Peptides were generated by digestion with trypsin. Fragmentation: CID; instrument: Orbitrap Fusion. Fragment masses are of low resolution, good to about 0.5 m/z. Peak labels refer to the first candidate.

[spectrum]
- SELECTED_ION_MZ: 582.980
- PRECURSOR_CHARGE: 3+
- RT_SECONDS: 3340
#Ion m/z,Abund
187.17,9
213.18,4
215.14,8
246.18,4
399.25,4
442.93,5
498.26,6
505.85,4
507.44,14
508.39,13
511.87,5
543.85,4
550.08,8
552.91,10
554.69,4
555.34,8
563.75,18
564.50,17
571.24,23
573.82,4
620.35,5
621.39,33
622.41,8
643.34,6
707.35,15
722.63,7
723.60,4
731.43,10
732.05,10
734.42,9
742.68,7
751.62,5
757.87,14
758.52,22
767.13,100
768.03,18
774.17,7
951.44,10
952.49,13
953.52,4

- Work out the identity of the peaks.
  - 246.18: y2 +VK
- 621.39: y5 +IFD
- 734.42: y6 +I
- 552.91: y10 2+
- 731.43: y13 2+ +SRN
- 767.13: y14 2+ +A
- 511.87: y14 3+
- 215.14: b2 +DV
- 643.34: b6
- 399.25: b8 2+ +PG
- 442.93: b9 2+ +S
- 507.44: b10 2+ +E
- 563.75: b11 2+ +I
- 620.35: b12 2+ +I
- 751.62: b14 2+ +FD
- 543.85: y10-H2O 2+
- 757.87: y14-H2O 2+
- 498.26: b10-H2O 2+
- 187.17: a2 or b4 2+
- 622.41: y5 isotope

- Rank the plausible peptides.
  1. DVASRNPGSEIIFDVK (near certain)

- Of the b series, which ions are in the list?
  b2, b6, b8, b9, b10, b11, b12 and b14.